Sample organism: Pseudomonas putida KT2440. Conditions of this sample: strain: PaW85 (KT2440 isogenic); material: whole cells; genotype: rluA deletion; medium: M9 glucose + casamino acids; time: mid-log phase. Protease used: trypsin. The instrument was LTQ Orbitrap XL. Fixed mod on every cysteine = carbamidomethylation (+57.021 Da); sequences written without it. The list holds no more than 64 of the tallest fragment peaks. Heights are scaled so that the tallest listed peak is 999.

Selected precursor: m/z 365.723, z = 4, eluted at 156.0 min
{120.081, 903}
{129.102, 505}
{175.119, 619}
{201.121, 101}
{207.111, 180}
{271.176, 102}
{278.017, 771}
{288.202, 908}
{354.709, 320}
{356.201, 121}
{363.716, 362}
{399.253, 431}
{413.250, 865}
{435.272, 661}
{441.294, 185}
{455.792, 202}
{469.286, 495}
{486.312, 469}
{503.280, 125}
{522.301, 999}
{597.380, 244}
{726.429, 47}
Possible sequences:
1. RAQLKEVLSFLR (prob. 0.99)
Chemical formula: C66H114N20O17
Calculated monoisotopic mass: 1458.8671 Da
Matched intensity: 72%
Bond coverage: 9 of 11
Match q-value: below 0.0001
Source protein: NADH-quinone oxidoreductase subunit C/D (nuoC, Q88FH5)
Protein positions: 48-59
Species: Pseudomonas putida
Precursor neutral mass: 1458.863 Da
Order not fixed by the main ion series: R1-Q3
Ion assignments: {"y(1) +R": 175.12, "y(2) +L": 288.20, "y(3) +F": 435.27, "y(4) +S": 522.30, "b(3) +RAQ": 356.20, "b(4) +L": 469.29, "b(5) +K": 597.38, "b(6) +E": 726.43, "b(6)(2+)": 363.72, "b(7)(2+) +V": 413.25, "y(2)-NH3": 271.18, "b(6)-H2O(2+)": 354.71, "a(4)": 441.29, "LS internal": 201.12, "Imm-F": 120.08}